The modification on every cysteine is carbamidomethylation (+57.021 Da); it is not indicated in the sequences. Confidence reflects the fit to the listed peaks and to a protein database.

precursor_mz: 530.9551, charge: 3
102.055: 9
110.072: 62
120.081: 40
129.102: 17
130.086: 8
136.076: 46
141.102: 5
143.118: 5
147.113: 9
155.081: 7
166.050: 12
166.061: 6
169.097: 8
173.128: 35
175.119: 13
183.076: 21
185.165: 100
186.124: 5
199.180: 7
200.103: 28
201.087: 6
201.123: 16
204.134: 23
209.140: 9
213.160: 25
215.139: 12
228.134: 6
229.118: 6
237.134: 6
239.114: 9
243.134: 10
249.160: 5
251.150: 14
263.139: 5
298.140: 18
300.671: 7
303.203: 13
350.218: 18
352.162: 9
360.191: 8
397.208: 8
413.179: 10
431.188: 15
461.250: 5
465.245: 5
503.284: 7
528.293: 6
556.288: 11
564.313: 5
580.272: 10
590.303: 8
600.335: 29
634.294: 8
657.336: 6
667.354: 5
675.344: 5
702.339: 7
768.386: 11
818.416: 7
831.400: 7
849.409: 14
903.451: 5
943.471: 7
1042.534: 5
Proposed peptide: AQVIHVDIDPAEVGK
Confidence: near certain, 99%
PTMs: none; Precursor mass error: +1.3 ppm; Matched intensity: 36%; Bonds covered: 9 of 14; Measured neutral mass: 1589.843 Da
Assigned peaks: 110.072: imm(H), 600.335: y_6, 200.103: b_2, 204.134: y_2, 183.076: b_2-NH3, 298.140: int PAE, 350.218: int VIH, 129.102: y_1-H2O, 303.203: y_3, 147.113: y_1, 352.162: int HVD, 102.055: imm(E), 397.208: int IDPA, 130.086: y_1-NH3, 590.303: y_11(2+), 503.284: y_5, 943.471: y_9, 300.671: y_6(2+), 186.124: y_2-H2O, 465.245: int IHVD, 1042.534: y_10

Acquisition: Sampled organism(s): Synechococcus elongatus PCC 7942 = FACHB-805. Digest: trypsin. Instrument = Q Exactive.